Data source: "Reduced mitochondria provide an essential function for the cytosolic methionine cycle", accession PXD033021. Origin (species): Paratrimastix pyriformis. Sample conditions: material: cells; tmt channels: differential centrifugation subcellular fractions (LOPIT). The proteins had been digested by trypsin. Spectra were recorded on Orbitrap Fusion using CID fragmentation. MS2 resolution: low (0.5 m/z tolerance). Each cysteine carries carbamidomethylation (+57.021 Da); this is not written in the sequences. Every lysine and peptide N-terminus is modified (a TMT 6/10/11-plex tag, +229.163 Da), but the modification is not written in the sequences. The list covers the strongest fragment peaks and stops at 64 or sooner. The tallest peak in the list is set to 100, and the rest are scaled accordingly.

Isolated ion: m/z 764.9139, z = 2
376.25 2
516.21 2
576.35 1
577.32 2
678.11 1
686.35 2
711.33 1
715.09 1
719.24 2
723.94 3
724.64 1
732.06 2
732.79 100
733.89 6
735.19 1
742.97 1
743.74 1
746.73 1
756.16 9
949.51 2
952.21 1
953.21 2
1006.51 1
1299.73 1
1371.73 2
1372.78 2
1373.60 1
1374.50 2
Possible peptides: {"GGATASFQGM(+15.99)K": "90%"}
Mods: oxidation on M10 | Formula: C60[13C]8H111N15[15N]2O20S | Mass error: +0.7 ppm | Backbone bonds with an ion: 2 of 10 | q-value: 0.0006 | Source protein: FACT complex subunit SSRP1 (PAPYR_2412, A0ABQ8UTF3) | Taxon: Paratrimastix pyriformis | Measured neutral mass: 1527.813 Da | Residues the ladder does not order: G1-Q8, M10-K11
Peak labels: parent-H2O^2 756.16, b8 949.51, b9 1006.51